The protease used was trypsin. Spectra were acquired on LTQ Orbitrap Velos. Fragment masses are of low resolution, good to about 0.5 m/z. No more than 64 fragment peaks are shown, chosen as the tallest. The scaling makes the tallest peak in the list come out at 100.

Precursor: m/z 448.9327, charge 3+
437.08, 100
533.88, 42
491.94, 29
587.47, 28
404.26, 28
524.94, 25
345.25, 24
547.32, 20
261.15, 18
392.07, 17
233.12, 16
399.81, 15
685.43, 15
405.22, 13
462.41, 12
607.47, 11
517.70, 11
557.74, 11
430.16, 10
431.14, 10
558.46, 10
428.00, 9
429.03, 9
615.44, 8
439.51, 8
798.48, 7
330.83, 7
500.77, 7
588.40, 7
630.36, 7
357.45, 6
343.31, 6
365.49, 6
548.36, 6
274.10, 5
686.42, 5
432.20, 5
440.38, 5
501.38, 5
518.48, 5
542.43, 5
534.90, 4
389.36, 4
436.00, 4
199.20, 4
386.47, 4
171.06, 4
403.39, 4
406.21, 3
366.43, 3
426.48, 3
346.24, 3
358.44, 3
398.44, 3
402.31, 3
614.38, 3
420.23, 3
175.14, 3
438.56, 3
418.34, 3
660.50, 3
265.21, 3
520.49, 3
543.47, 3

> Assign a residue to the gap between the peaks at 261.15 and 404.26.
The residue matching the gap of 143.11 is glutamate (E) with methylation, residue mass 143.06.

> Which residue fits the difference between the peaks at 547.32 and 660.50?
Difference 113.18, in line with leucine or isoleucine (L/I) (residue mass 113.08).

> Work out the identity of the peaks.
175.14 = y1, 233.12 = a2, 261.15 = b2, 330.83 = y6(2+), 345.25 = y3, 399.81 = b7(2+), 404.26 = b3, 462.41 = y9-H2O(2+), 491.94 = b9-H2O(2+), 500.77 = b9(2+), 501.38 = b4, 533.88 = y10-H2O(2+), 547.32 = y5, 548.36 = y5 iso1, 607.47 = y11-H2O(2+), 614.38 = b5, 660.50 = y6, 685.43 = b6, 686.42 = b6 iso1, 798.48 = b7

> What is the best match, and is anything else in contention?
1. IFE[+14.0157]PLALTTGIR	0.90

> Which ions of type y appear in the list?
y1, y3, y5 and y6.